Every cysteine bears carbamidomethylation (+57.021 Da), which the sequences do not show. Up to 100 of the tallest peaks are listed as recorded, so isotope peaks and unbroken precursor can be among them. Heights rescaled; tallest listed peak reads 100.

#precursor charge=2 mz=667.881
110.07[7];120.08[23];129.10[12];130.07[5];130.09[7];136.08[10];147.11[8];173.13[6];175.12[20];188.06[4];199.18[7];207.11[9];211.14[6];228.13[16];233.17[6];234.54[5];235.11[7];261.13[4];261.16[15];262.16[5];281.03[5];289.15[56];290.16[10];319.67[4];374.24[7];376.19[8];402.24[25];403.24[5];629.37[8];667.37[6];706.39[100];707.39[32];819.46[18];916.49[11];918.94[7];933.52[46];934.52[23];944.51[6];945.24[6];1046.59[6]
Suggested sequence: [Formyl]-FILNLPTFSVR [high]
Chemical formula: C64H99N15O16
Intensity explained: 78%
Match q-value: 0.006
Source protein: Proteasome subunit beta type-2 (PSMB2, P49721)
Residues: 171-181
Observed mass: 1333.747 Da
Residues whose order the peaks leave open: F1-I2, P6-V10
Peak labels:
immonium F	120.08
y1	175.12
int(FS-CO)	207.11
int(LP)	211.14
int(LN)	228.13
int(FS)	235.11
a2	261.16
a2 iso1	262.16
b2	289.15
b2 iso1	290.16
a3	374.24
b3	402.24
b3 iso1	403.24
b5	629.37
y6	706.39
y6 iso1	707.39
y7	819.46
y8-NH3	916.49
y8	933.52
y8 iso1	934.52
y9	1046.59

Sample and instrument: Sample origin: Homo sapiens. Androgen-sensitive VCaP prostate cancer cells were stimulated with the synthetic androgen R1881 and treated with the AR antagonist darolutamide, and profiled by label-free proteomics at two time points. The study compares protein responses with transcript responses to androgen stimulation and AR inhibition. Sample details: strain: VCaP; material: prostate cancer cell line. Digestion: trypsin. Fragment spectra were generated by HCD and measured on Q Exactive Plus.